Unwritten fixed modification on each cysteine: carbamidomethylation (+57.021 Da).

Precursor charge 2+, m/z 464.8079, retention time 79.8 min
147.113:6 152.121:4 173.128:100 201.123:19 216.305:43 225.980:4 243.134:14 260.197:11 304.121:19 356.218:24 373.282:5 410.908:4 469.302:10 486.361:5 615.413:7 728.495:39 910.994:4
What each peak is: 147.113 (y1+ +K), 260.197 (y2+ +L), 373.282 (y3+ +I), 486.361 (y4+ +L), 615.413 (y5+ +E), 728.495 (y6+ +L), 201.123 (b2+ +TV), 173.128 (a2+), 243.134 (internal LE), 356.218 (internal LEL), 469.302 (internal LELI)
Call: TVLELILK [almost certain, 99%]
Modified residues: none | Calculated monoisotopic mass: 927.6005 Da | Precursor error: +0.8 ppm | Matched intensity: 75% | Cleavages seen: 6 of 7 | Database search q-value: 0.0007

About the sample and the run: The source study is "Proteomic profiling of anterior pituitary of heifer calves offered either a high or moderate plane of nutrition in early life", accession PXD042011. Species sampled: Bos taurus. Protease for the digest: trypsin. These are HCD spectra acquired on Q Exactive HF.